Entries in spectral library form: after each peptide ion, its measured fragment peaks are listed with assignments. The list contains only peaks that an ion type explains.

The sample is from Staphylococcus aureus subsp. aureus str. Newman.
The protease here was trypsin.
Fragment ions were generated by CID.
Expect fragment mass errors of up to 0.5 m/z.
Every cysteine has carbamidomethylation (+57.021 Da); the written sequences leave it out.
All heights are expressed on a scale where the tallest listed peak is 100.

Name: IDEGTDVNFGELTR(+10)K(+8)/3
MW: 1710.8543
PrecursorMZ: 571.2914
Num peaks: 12
201.05 2 a2
229.09 5 b2
491.88 4 y8++
541.40 5 y9++
598.99 7 y10++
649.45 7 y11++
677.91 48 y12++
733.43 16 y13-H2O++
742.42 100 y13++
770.60 11 b14-H2O++
791.09 11 y14-H2O++
800.04 59 y14++
Estimated probability: 99%

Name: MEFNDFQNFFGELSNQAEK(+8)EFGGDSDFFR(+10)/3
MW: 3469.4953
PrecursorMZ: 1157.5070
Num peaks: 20
661.92 21 y11++
681.46 36 y5
817.07 21 y14-H2O++
882.92 32 y15++
910.67 25 b15++ or y8
926.54 45 y16++
983.30 38 y17++
1057.57 52 y9
1058.49 22 y9 iso1
1186.59 21 y10
1198.58 23 b20-H2O++
1207.67 29 b20++
1223.38 100 y21++
1280.03 51 y22++
1418.00 93 y24++
1439.37 57 b25++
1475.52 52 y25++
1532.01 55 y26++
1606.08 88 y27++
1764.87 20 y15
Estimated probability: 99%